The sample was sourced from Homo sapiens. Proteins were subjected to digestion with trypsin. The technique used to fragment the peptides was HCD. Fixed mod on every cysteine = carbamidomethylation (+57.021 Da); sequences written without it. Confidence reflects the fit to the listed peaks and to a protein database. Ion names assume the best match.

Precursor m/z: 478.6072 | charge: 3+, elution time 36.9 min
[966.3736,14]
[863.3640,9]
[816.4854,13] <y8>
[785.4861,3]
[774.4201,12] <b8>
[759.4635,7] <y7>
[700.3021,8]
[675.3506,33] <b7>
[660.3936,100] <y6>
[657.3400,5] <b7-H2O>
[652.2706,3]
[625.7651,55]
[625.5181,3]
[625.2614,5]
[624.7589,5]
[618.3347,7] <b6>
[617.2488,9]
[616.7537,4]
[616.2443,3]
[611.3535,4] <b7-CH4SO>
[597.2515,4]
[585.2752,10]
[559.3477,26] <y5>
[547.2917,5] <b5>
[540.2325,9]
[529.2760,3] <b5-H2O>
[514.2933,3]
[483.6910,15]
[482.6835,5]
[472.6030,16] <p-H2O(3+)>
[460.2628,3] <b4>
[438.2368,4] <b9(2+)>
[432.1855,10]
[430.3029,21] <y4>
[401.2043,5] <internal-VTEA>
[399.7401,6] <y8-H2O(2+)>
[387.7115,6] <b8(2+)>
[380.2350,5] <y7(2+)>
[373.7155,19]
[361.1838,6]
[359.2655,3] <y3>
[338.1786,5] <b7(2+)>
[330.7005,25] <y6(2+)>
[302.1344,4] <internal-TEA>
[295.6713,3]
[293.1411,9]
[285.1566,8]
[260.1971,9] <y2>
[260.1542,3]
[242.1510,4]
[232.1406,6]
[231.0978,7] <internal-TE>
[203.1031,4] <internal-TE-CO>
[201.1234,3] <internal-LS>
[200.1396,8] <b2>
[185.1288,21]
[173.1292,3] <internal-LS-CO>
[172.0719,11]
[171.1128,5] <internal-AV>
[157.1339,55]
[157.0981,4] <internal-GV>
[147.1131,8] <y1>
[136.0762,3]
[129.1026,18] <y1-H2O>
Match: AKM[Oxidation]LSAGVTEAVLK (confidence 99%)
Modifications: oxidation on M3
Monoisotopic mass: 1432.7960 Da
Precursor mass error: +2.7 ppm
Residues the ladder does not order: A1-K2, M3-L4